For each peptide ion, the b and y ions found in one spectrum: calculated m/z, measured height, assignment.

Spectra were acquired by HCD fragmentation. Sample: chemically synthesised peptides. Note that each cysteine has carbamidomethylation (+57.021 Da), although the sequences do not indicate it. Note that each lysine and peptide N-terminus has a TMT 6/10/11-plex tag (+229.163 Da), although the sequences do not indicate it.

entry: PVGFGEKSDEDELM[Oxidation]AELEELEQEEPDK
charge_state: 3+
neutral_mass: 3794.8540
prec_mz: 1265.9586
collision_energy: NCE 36
mz: [588.355, 810.419, 376.276, 688.385, 874.941, 931.483, 1105.040, 717.398, 1103.542, 846.441, 974.499, 1005.001, 1216.626, 1290.625, 1345.668, 426.291, 1226.104, 1040.519, 1161.582, 1474.711, 587.355, 752.906, 630.381, 816.445, 483.313, 1375.762, 1587.795, 1411.688, 1475.718, 1787.875, 1347.167, 1619.832, 491.303, 630.871, 687.403, 1173.703, 1604.760, 1716.838, 1748.874, 1504.805, 1540.239, 1861.958, 1710.800]
rel: [100.0, 69.0, 66.0, 45.0, 44.0, 38.0, 32.0, 31.0, 30.0, 25.0, 24.0, 21.0, 20.0, 17.0, 15.0, 14.0, 14.0, 13.0, 12.0, 12.0, 11.0, 9.0, 8.0, 8.0, 7.0, 7.0, 7.0, 6.0, 6.0, 6.0, 5.0, 5.0, 4.0, 3.0, 3.0, 3.0, 3.0, 3.0, 3.0, 2.0, 2.0, 2.0, 1.0]
assignment: ["y3", "b11²⁺", "y1", "b9²⁺", "b12²⁺", "b13²⁺", "b16²⁺", "y4", "y7", "y5", "y6", "b14²⁺", "y8", "b19²⁺", "y9", "b2", "b18²⁺", "b15²⁺", "b17²⁺", "y10", "b7²⁺", "b10²⁺", "b4", "b6", "b3", "b9", "y11", "b21²⁺", "b22²⁺", "y13", "b20²⁺", "b11", "y2", "b8²⁺", "b5", "b7", "b24²⁺", "y12", "b12", "b10", "b23²⁺", "b13", "b26²⁺"]

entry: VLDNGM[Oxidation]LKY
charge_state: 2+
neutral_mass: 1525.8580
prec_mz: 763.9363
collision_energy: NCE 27
mz: [557.350, 329.239, 673.399, 970.523, 442.323, 1198.634, 539.339]
rel: [100.0, 50.0, 50.0, 50.0, 33.3, 33.3, 16.7]
assignment: ["b3", "b1", "b8²⁺", "y6", "b2", "y8", "y2"]

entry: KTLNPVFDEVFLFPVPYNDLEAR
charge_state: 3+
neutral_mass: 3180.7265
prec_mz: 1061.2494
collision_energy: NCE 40
mz: [687.413, 751.935, 458.305, 1173.590, 556.366, 915.603, 977.469, 506.831, 488.283, 1320.658, 629.900, 246.156, 401.284, 175.119, 587.428, 1111.724, 717.353, 880.416, 1076.537, 344.742, 688.476, 1373.819, 1433.742, 1502.862, 1580.811, 875.003, 1258.792, 489.238, 1012.656, 294.218]
rel: [100.0, 98.0, 72.0, 66.0, 60.0, 41.0, 33.0, 32.0, 23.0, 19.0, 18.0, 14.0, 10.0, 9.0, 9.0, 8.0, 6.0, 6.0, 6.0, 5.0, 5.0, 5.0, 5.0, 5.0, 5.0, 3.0, 3.0, 2.0, 2.0, 1.0]
assignment: ["b8²⁺", "b9²⁺", "b4²⁺", "y10", "b6²⁺", "b4", "y8", "b5²⁺", "y4", "y11", "b7²⁺", "y2", "b3²⁺", "y1", "b1", "b6", "y6", "y7", "y9", "b2²⁺", "b2", "b8", "y12", "b9", "y13", "b11²⁺", "b7", "y8²⁺", "b5", "b1²⁺"]

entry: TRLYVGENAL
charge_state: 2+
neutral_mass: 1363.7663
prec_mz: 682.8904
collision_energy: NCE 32
mz: [581.825, 617.343, 524.803, 1048.599, 203.139, 431.771, 1162.642, 132.102, 460.282, 862.535, 317.182, 763.466, 919.556, 331.218, 487.319, 1233.679, 600.403, 602.314, 1034.563]
rel: [100.0, 75.0, 35.0, 10.0, 9.0, 7.0, 7.0, 6.0, 4.0, 4.0, 3.0, 3.0, 3.0, 2.0, 2.0, 2.0, 1.0, 1.0, 1.0]
assignment: ["b8²⁺", "b9²⁺", "b7²⁺", "b7", "y2", "b5²⁺", "b8", "y1", "b6²⁺", "b5", "y3", "b4", "b6", "b1", "b2", "b9", "b3", "y6", "y9"]